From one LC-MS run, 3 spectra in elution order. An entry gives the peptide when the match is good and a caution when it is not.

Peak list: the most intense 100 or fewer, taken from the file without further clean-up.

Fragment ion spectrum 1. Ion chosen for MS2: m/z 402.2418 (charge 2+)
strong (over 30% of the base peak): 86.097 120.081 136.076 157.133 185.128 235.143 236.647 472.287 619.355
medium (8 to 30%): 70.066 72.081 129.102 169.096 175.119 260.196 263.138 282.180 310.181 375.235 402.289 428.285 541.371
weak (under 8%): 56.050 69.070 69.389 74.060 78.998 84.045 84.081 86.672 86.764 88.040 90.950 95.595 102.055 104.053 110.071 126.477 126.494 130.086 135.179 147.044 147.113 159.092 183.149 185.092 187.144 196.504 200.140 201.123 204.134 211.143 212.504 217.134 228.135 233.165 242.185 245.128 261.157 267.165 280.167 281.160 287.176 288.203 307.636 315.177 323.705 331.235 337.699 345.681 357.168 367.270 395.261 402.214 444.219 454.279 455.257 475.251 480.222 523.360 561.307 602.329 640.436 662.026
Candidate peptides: no confident match
Measured neutral mass: 802.469 Da

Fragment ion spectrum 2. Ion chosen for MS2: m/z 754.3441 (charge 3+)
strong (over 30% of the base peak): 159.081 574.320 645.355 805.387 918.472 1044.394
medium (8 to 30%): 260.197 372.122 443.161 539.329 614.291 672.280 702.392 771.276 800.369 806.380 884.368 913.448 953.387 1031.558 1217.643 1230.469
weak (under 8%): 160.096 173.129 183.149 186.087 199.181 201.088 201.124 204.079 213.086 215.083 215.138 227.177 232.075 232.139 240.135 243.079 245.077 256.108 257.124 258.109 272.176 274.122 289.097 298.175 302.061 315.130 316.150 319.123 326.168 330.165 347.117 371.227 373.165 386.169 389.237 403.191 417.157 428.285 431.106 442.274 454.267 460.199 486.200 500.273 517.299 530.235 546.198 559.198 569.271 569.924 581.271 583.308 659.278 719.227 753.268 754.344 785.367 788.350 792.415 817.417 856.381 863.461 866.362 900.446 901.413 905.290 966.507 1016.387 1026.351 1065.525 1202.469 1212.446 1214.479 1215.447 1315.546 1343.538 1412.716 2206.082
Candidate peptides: no reliable match
Measured neutral mass: 2260.010 Da

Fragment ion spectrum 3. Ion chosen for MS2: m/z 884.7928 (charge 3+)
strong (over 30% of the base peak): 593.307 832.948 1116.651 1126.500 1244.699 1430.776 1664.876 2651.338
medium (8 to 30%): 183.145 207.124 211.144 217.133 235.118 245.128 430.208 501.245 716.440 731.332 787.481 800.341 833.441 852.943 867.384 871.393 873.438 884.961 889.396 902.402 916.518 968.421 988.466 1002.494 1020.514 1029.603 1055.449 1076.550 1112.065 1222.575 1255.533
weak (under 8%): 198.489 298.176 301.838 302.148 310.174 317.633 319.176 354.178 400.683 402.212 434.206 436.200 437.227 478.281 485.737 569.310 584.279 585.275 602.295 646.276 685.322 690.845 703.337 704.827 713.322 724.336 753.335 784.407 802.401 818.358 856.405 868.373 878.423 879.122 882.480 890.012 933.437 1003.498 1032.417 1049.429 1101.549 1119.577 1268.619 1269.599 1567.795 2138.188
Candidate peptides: not identified
Measured neutral mass: 2651.357 Da
Some peaks fit a peptide that may have been co-isolated: VGYNPATVAFVPISGFNGDNM(ox)LEASTNC(cam)PWYK/4 at m/z 884.66, with y2 310.174, b4 434.206, y4 593.307, b6 602.295, b7 703.337, y5 753.335, y6 867.384, b10 1020.514, b11 1119.577, y9 1126.500, y10 1255.533

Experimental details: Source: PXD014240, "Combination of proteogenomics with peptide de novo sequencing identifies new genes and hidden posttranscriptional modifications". Species sampled: Sordaria macrospora. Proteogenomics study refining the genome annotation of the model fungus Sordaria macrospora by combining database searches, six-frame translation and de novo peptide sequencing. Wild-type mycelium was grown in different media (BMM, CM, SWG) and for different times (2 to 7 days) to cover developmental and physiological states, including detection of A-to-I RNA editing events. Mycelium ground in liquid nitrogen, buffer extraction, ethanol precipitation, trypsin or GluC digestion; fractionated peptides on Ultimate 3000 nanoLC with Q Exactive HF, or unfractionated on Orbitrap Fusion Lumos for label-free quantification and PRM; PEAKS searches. Sample conditions: strain: R19027 (wild type); genotype: wild type; genome: PRJNA391581; material: mycelium; time: 7 days; medium: BMM liquid medium; method: trypsin digestion, pH 8. Protease: trypsin.